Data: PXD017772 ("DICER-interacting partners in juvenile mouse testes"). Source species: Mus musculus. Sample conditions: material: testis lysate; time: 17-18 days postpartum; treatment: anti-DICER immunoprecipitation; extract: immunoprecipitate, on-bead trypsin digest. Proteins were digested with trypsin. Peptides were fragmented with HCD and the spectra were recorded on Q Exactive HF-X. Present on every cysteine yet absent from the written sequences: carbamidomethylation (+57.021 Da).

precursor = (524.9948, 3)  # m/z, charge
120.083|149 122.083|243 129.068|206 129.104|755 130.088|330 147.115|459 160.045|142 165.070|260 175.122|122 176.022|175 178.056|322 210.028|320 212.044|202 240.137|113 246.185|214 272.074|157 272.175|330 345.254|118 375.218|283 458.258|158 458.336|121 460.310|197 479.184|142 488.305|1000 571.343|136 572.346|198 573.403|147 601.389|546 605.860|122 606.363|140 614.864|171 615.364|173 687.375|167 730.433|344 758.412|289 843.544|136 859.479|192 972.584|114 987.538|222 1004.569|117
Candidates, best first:
1. RAFLIEEQKIVVK [90%]
PTMs: none; Calculated monoisotopic mass: 1571.9399 Da; Mass error: +14.4 ppm; Share of listed intensity explained: 59%; Backbone bonds with an ion: 10 of 12; Measured neutral mass: 1571.963 Da
Fragment assignments:
120.083|149 [Imm-F] 122.083|243 [?] 129.068|206 [?] 129.104|755 [y1-H2O] 130.088|330 [y1-NH3] 147.115|459 [y1] 160.045|142 [?] 165.070|260 [?] 175.122|122 [?] 176.022|175 [?] 178.056|322 [?] 210.028|320 [?] 212.044|202 [?] 240.137|113 [?] 246.185|214 [y2] 272.074|157 [?] 272.175|330 [?] 345.254|118 [y3] 375.218|283 [b3] 458.258|158 [?] 458.336|121 [y4] 460.310|197 [a4] 479.184|142 [?] 488.305|1000 [b4] 571.343|136 [?] 572.346|198 [?] 573.403|147 [?] 601.389|546 [b5] 605.860|122 [b10-H2O²⁺] 606.363|140 [b10-H2O²⁺ isotope] 614.864|171 [b10²⁺] 615.364|173 [b10²⁺ isotope] 687.375|167 [?] 730.433|344 [b6] 758.412|289 [?] 843.544|136 [y7] 859.479|192 [b7] 972.584|114 [y8] 987.538|222 [b8] 1004.569|117 [?]